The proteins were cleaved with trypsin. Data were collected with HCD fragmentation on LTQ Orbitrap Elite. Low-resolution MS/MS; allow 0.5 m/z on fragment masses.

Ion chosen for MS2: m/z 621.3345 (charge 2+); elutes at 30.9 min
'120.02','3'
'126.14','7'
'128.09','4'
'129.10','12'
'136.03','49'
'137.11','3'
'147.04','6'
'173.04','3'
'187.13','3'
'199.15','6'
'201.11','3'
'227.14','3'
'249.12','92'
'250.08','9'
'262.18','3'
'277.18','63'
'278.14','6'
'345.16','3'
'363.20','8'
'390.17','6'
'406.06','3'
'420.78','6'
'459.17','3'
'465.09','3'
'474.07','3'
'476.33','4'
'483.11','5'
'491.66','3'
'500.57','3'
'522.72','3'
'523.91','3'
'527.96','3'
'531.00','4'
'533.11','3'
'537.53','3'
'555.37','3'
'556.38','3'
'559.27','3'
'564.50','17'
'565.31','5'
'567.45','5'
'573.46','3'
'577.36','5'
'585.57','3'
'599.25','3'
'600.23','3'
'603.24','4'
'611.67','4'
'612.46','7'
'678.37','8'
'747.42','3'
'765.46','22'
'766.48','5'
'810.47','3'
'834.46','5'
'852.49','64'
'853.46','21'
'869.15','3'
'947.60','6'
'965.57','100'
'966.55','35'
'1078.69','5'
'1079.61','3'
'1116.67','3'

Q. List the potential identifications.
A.
* YLLSSTTLTDK (prob. 0.99)

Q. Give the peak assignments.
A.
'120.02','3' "unknown"
'126.14','7' "unknown"
'128.09','4' "unknown"
'129.10','12' "y1-H2O"
'136.03','49' "unknown"
'137.11','3' "unknown"
'147.04','6' "y1"
'173.04','3' "unknown"
'187.13','3' "unknown"
'199.15','6' "unknown"
'201.11','3' "unknown"
'227.14','3' "unknown"
'249.12','92' "a2"
'250.08','9' "unknown"
'262.18','3' "y2"
'277.18','63' "b2"
'278.14','6' "unknown"
'345.16','3' "y3-H2O"
'363.20','8' "y3"
'390.17','6' "unknown"
'406.06','3' "unknown"
'420.78','6' "unknown"
'459.17','3' "unknown"
'465.09','3' "unknown"
'474.07','3' "unknown"
'476.33','4' "y4"
'483.11','5' "unknown"
'491.66','3' "unknown"
'500.57','3' "unknown"
'522.72','3' "unknown"
'523.91','3' "unknown"
'527.96','3' "unknown"
'531.00','4' "unknown"
'533.11','3' "unknown"
'537.53','3' "unknown"
'555.37','3' "unknown"
'556.38','3' "unknown"
'559.27','3' "y5-H2O"
'564.50','17' "b5"
'565.31','5' "b5 M+1"
'567.45','5' "unknown"
'573.46','3' "unknown"
'577.36','5' "y5"
'585.57','3' "unknown"
'599.25','3' "unknown"
'600.23','3' "unknown"
'603.24','4' "unknown"
'611.67','4' "unknown"
'612.46','7' "unknown"
'678.37','8' "y6"
'747.42','3' "y7-H2O"
'765.46','22' "y7"
'766.48','5' "b7"
'810.47','3' "unknown"
'834.46','5' "y8-H2O"
'852.49','64' "y8"
'853.46','21' "y8 M+1"
'869.15','3' "unknown"
'947.60','6' "y9-H2O"
'965.57','100' "y9"
'966.55','35' "y9 M+1"
'1078.69','5' "y10"
'1079.61','3' "y10 M+1"
'1116.67','3' "unknown"

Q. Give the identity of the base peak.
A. The peak at m/z 965.57 comes from y9, that is, the last 9 residues (LSSTTLTDK), charge 1+.

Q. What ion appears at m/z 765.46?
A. For m/z 765.46, the assignment is y7: the last 7 residues (STTLTDK), charge 1+.

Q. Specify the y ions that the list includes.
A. y1, y2, y3, y4, y5, y6, y7, y8, y9 and y10.